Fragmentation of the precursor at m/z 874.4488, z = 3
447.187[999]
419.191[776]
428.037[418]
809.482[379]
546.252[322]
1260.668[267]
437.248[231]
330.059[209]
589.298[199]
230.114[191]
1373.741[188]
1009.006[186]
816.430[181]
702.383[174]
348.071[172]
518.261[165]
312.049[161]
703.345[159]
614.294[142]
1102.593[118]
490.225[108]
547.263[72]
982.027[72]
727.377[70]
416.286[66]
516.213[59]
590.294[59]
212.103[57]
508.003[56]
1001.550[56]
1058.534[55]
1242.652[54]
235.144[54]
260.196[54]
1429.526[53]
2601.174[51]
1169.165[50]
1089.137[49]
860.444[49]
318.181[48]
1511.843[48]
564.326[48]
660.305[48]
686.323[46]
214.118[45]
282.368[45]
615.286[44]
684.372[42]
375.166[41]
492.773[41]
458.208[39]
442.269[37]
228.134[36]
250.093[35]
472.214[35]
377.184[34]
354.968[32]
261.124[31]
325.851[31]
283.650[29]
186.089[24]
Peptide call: [-17.0265]-QTAYVNPYTGAVLGTTQPGGVM[+15.9949]GVIK
Probability: 90%
Molecular formula: C117H185N29O37S; Error: +1.5 ppm; Intensity explained: 59%; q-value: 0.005; Organism: Caulobacter vibrioides
Ions assigned: {"b4": 447.187, "a4": 419.191, "y9-CH4SO": 809.482, "b5": 546.252, "y13": 1260.668, "y9²⁺": 437.248, "int. PYTGAV": 589.298, "int. TGA": 230.114, "y14": 1373.741, "y7-NH3": 702.383, "a5": 518.261, "y11": 1102.593, "y4": 416.286, "int. PGG": 212.103, "y10": 1001.550, "y13-H2O": 1242.652, "y2": 260.196, "b6": 660.305, "int. GGV": 214.118, "int. NPY": 375.166, "int. PGGVM[+15.9949]": 458.208, "int. GAV": 228.134, "int. YVN": 377.184}

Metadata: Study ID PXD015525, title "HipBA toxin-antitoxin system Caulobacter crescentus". Species of origin: Caulobacter vibrioides NA1000. Sample details: strain: NA1000; material: cells; genotype: wild type; time: exponential phase; medium: PYE; extract: SCX fraction, IMAC phosphopeptide enrichment. Protease used: trypsin. Fragmentation was carried out by HCD, with Q Exactive as the instrument.